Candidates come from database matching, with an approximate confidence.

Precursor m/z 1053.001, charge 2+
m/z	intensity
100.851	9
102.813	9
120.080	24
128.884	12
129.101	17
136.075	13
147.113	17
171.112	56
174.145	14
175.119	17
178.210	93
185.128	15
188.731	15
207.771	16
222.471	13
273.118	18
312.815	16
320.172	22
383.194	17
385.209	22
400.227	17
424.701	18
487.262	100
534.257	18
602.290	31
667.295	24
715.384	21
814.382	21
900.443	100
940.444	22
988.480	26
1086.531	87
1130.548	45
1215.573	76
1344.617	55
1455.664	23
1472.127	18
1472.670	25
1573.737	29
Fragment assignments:
  175.119 y1
  400.227 y3
  487.262 y4
  602.290 y5
  715.384 y6
  900.443 y8
  1086.531 y9
  1215.573 y10
  1344.617 y11
  1472.670 y12
  1573.737 y13
  171.112 b2
  385.209 b4
  1455.664 y12-17
  120.080 Imm-F
Match: VAVDFTQEEWGQLDSPQR (99%)
PTMs: none
Backbone bonds with an ion: 13 of 17
Measured neutral mass: 2103.987 Da
Peptide ends: one end was not made by the enzyme

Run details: Recorded for this sample: run type: standard; material: synthetic tryptic peptide pool. Data were collected with HCD fragmentation on Orbitrap Fusion ETD. No biological sample was used; the peptides were synthesised.